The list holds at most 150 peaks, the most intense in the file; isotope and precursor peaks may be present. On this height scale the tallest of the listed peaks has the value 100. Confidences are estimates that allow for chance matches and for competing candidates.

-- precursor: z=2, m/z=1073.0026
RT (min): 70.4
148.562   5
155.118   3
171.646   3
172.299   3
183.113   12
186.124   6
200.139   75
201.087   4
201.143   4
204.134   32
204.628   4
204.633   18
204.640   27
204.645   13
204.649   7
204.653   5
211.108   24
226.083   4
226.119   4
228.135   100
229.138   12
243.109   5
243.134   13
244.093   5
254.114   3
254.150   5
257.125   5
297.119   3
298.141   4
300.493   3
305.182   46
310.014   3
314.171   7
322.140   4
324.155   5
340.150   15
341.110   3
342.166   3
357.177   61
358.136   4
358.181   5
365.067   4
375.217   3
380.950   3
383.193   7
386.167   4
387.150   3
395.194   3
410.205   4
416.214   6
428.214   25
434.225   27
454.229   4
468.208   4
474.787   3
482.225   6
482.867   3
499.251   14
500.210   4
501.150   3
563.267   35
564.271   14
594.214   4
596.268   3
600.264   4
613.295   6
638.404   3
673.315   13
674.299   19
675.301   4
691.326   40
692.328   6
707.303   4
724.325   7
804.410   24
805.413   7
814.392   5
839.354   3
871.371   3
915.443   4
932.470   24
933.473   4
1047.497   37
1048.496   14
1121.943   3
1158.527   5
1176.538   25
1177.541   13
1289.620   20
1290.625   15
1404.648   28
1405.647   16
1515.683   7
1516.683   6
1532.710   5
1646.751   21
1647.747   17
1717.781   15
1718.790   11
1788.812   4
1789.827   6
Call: NLEAANQDLEDQIQEETGK
Estimated confidence: 99%
Calculated mass: 2143.9869 Da
Explained intensity: 82%
Backbone bonds with an ion: 16 of 18
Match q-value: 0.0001
Labelled peaks: 186.124 [y_2-H2O], 200.139 [a_2], 201.087 [int. EA], 201.143 [a_2 isotope], 204.134 [y_2], 211.108 [b_2-NH3], 228.135 [b_2], 229.138 [b_2 isotope], 243.109 [int. NQ], 243.134 [int. LE], 244.093 [int. QD], 257.125 [int. AAN], 305.182 [y_3], 314.171 [int. LEA], 340.150 [b_3-NH3], 357.177 [b_3], 358.136 [int. NQD], 358.181 [b_3 isotope], 386.167 [int. EAAN], 387.150 [int. QEE], 410.205 [b_4-H2O], 416.214 [y_4-H2O], 428.214 [b_4], 434.225 [y_4], 482.225 [b_5-NH3], 499.251 [b_5], 563.267 [y_5], 564.271 [y_5 isotope], 596.268 [b_6-NH3], 613.295 [b_6], 673.315 [y_6-H2O], 674.299 [y_6-NH3], 675.301 [y_6-NH3 isotope], 691.326 [y_6], 692.328 [y_6 isotope], 724.325 [b_7-NH3], 804.410 [y_7], 805.413 [y_7 isotope], 839.354 [b_8-NH3], 915.443 [y_8-NH3], 932.470 [y_8], 933.473 [y_8 isotope], 1047.497 [y_9], 1048.496 [y_9 isotope], 1158.527 [y_10-H2O], 1176.538 [y_10], 1177.541 [y_10 isotope], 1289.620 [y_11], 1290.625 [y_11 isotope], 1404.648 [y_12], 1405.647 [y_12 isotope], 1515.683 [y_13-NH3], 1516.683 [y_13-NH3 isotope], 1532.710 [y_13], 1646.751 [y_14], 1647.747 [y_14 isotope], 1717.781 [y_15], 1718.790 [y_15 isotope], 1788.812 [y_16], 1789.827 [y_16 isotope]

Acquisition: Protein cleavage by trypsin. Analysis was carried out on Q Exactive.